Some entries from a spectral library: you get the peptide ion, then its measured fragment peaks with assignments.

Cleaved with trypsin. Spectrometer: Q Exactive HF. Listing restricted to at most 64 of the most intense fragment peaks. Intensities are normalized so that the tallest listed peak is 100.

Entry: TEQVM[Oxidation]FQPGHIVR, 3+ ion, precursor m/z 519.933
120.08, int 21 imm F
126.09, int 7
129.07, int 5
129.10, int 29
130.07, int 5
130.09, int 7
136.08, int 33
140.07, int 11
147.11, int 9
149.04, int 13
157.13, int 10
159.08, int 5
159.09, int 6
160.08, int 5
166.09, int 9
167.06, int 29
175.12, int 11 y1
178.09, int 10
182.13, int 5
183.11, int 10
185.16, int 5
199.11, int 8
200.14, int 7
201.12, int 7
203.10, int 17 a2
207.11, int 5
215.96, int 5
215.99, int 7
218.15, int 5
223.11, int 66
225.04, int 5
227.10, int 7
231.10, int 7 b2
239.09, int 5
251.10, int 6
253.09, int 6
267.12, int 5
274.19, int 6 y2
275.12, int 6
281.05, int 13
281.08, int 5
283.03, int 7
292.14, int 6
299.06, int 100
328.15, int 5
341.14, int 6 b3-H2O
344.98, int 24
358.14, int 16
359.03, int 12
372.14, int 7
387.27, int 7 y3
390.15, int 8
394.28, int 7
405.22, int 6
415.04, int 11
510.26, int 6
524.33, int 7 y4
538.26, int 7
574.28, int 6
581.35, int 10 y5
678.40, int 57 y6
790.35, int 11
953.53, int 6 y8
1036.57, int 5 y9-CH4SO
Estimated confidence: 99%

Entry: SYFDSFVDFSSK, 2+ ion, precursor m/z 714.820
120.08, int 60 imm F
126.09, int 4
129.10, int 11 y1-H2O
130.09, int 5 y1-NH3
133.06, int 4
136.08, int 32 imm Y
140.11, int 5
147.11, int 5 y1
154.12, int 6
160.07, int 4
169.10, int 6
169.13, int 6
171.15, int 9
175.12, int 3
177.30, int 4
178.09, int 12
184.13, int 8
185.17, int 4
187.14, int 6
191.88, int 4
201.16, int 12
207.11, int 4 int(SF-CO)
215.14, int 4
216.13, int 5 y2-H2O
217.10, int 4 int(SF-H2O)
218.26, int 6
223.11, int 100 a2
234.14, int 8 y2
235.11, int 12 int(SF)
251.10, int 15 b2
263.10, int 11 int(FD)
274.30, int 3
280.23, int 7
297.25, int 6
307.24, int 7
311.27, int 8
321.18, int 14 y3
325.25, int 6
332.12, int 15 int(FDS-H2O)
350.14, int 9 int(FDS)
362.17, int 6 int(FVD)
449.20, int 6 int(DSFV)
468.25, int 13 y4
479.19, int 5
583.27, int 11 y5
682.34, int 10 y6
829.41, int 5 y7
916.44, int 9 y8
1031.47, int 9 y9
Estimated confidence: 99%

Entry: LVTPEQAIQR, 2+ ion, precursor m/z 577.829
120.08, int 23
128.91, int 10
129.10, int 100
130.09, int 13
136.08, int 53
143.12, int 14
147.11, int 25
175.12, int 39 y1
181.10, int 11
185.16, int 70 a2
199.11, int 19
199.18, int 11
201.12, int 12
213.16, int 35 b2
215.14, int 30
218.38, int 14
226.15, int 14
227.10, int 26
244.17, int 33
303.18, int 11 y2
318.19, int 10
492.73, int 13
615.35, int 17 y5
744.39, int 24 y6
841.45, int 47 y7
942.50, int 25 y8
Estimated confidence: 99%